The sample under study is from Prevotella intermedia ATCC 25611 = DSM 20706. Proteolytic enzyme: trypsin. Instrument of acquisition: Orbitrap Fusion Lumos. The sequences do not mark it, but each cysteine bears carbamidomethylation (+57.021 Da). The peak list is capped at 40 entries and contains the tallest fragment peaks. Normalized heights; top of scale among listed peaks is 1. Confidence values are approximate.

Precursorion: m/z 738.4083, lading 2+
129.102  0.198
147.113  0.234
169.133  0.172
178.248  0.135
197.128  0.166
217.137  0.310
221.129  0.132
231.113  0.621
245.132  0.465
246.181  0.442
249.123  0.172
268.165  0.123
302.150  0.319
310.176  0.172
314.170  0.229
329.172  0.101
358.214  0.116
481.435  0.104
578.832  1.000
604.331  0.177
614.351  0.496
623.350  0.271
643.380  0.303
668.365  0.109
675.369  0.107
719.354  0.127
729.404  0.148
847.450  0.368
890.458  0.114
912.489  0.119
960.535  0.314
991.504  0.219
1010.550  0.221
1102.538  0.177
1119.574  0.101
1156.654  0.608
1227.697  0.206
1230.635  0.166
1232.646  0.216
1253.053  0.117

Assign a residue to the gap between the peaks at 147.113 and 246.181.
It works out to 99.068, which fits valine (V) (residue mass 99.068).

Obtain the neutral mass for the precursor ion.
It comes to 1474.802 Da, via (m/z − 1.00728) × 2.

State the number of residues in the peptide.
Number of residues: 13.

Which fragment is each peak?
147.11 = y1; 246.18 = y2; 604.33 = y5; 719.35 = y6; 847.45 = y7; 960.54 = y8; 1156.65 = y10; 578.83 = y10^2; 1227.70 = y11; 614.35 = y11^2; 249.12 = b2; 1230.64 = b11; 129.10 = y1-H2O; 231.11 = b2-H2O; 302.15 = b3-H2O; 221.13 = a2; 729.40 = prec-H2O^2; 169.13 = int(PV-CO); 197.13 = int(PV); 268.17 = int(APV); 668.37 = int(PVIKDD)

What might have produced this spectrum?
FTAPVIKDDKDVK - 99%
Further peaks fit a co-eluting peptide: MLLQTNTDGKVEK (2+, m/z 738.89): 245.13 = b2; 358.21 = b3; 675.37 = y6; 890.46 = y8; 991.50 = y9; 1232.65 = y11